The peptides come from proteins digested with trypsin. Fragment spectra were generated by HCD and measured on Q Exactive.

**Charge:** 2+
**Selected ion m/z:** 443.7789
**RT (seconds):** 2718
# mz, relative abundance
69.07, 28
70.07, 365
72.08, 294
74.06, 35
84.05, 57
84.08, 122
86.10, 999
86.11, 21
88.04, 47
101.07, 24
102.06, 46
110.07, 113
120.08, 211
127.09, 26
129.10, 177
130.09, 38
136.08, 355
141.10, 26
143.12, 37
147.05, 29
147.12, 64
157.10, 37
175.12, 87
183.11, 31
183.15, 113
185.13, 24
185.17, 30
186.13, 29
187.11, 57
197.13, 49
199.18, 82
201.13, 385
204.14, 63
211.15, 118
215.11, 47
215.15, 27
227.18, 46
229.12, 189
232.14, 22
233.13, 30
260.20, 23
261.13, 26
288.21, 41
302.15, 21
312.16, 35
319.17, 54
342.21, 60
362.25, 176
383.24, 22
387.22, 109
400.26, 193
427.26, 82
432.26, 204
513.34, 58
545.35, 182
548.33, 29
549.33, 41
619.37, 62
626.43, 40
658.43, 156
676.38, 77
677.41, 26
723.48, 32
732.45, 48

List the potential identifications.
DIIIISGR, probability 99%

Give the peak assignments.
{"86.10": "immonium L/I", "88.04": "a1", "175.12": "y1", "201.13": "a2", "229.12": "b2", "232.14": "y2", "302.15": "y3-NH3", "319.17": "y3", "342.21": "b3", "432.26": "y4", "545.35": "y5", "658.43": "y6"}

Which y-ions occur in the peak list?
y1, y2, y3, y4, y5 and y6.

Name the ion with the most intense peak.
Peak at m/z 86.10, assigned immonium L/I: the immonium ion of leucine or isoleucine.

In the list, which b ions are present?
b2 and b3.